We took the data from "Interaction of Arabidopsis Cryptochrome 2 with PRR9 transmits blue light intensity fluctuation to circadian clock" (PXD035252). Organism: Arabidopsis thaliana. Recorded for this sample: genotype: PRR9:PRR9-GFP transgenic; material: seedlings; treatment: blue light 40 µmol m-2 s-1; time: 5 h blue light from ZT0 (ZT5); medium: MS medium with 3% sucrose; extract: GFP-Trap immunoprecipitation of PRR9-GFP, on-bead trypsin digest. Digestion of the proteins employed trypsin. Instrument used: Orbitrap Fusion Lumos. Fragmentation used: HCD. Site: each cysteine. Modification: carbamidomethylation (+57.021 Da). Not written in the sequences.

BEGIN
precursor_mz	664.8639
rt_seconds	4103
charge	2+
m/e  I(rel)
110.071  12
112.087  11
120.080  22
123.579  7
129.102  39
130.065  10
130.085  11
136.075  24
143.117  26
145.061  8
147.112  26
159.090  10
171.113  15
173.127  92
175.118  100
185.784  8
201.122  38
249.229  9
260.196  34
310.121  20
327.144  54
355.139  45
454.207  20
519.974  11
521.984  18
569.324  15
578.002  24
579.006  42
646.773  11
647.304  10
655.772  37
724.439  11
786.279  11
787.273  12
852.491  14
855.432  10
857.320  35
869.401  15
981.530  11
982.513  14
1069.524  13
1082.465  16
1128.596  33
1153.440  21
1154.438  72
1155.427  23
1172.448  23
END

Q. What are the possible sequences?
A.
1) TVFEGAHIVDLK | confident

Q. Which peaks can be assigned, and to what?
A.
| m/z | ion |
|---|---|
| 110.071 | imm(H) |
| 120.080 | imm(F) |
| 129.102 | y1-H2O |
| 130.085 | y1-NH3 |
| 147.112 | y1 |
| 173.127 | a2 |
| 201.122 | b2 |
| 260.196 | y2 |
| 852.491 | y8 |
| 855.432 | b8 |
| 981.530 | y9 |
| 1069.524 | b10 |
| 1128.596 | y10 |

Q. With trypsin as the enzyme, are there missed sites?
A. Missed cleavages: none.

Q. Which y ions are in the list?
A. y1, y2, y8, y9 and y10.